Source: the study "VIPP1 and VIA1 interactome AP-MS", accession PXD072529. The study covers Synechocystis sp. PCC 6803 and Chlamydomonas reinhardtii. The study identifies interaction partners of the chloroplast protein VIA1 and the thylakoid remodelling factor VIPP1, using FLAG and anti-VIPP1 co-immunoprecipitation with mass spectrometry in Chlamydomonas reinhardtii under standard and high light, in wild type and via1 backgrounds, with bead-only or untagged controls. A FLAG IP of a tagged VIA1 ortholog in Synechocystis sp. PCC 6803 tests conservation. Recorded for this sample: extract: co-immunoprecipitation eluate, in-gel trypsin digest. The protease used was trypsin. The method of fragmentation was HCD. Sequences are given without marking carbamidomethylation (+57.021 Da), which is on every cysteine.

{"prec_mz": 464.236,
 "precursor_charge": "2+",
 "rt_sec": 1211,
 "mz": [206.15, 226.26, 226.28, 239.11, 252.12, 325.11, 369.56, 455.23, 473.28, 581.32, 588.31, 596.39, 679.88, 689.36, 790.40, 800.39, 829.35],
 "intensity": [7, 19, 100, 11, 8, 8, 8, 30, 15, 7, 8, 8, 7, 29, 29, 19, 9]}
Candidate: HTTDAGLGR, secure
Chemical formula: C37H62N14O14
Theoretical neutral mass: 926.4570 Da
Matched intensity: 38%
Organism: Chlamydomonas reinhardtii
Measured neutral mass: 926.457 Da
Order not fixed by the main ion series: A5-R9
Identified fragments: 473.28 (y5+), 588.31 (y6+), 689.36 (y7+), 790.40 (y8+), 239.11 (b2+), 455.23 (precursor-H2O++)